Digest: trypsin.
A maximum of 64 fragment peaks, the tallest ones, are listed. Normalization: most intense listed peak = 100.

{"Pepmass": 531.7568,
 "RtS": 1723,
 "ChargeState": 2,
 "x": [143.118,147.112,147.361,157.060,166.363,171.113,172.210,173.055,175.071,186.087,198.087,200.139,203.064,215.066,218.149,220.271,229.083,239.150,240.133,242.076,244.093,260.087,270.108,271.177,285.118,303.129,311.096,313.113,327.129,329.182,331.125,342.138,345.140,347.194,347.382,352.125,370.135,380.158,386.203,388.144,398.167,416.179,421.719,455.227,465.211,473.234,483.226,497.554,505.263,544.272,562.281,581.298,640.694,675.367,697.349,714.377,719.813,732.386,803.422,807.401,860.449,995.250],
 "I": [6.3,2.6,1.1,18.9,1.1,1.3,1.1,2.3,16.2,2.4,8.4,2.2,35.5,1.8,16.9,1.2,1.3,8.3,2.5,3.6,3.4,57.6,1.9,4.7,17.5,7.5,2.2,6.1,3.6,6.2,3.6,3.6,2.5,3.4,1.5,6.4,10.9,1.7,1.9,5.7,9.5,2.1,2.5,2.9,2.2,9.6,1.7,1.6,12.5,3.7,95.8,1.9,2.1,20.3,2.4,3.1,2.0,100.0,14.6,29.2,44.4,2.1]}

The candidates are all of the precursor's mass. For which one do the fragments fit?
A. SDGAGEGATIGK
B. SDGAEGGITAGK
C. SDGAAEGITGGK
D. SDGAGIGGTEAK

The peptide is SDGAGIGGTEAK (D).

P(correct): 99%
Identified fragments:
* 732.386 = y8
* 562.281 = y6
* 260.087 = b3
* 860.449 = y10
* 203.064 = b2
* 675.367 = y7
* 218.149 = y2
* 175.071 = a2
* 803.422 = y9
* 505.263 = y5
* 370.135 = b5-H2O
* 303.129 = a4
* 143.118 = internal GI-CO
* 329.182 = y3-H2O
* 313.113 = b4-H2O
* 388.144 = b5
* 544.272 = y6-H2O
* 331.125 = b4
* 242.076 = b3-H2O
* 347.194 = y3
* 244.093 = internal DGA
* 714.377 = y8-H2O
* 147.112 = y1
* 421.719 = y10-H2O²⁺
* 345.140 = internal GGTE
* 186.087 = internal GAG
* 173.055 = internal DG
* 200.139 = y2-H2O
* 483.226 = b6-H2O
* 171.113 = internal GI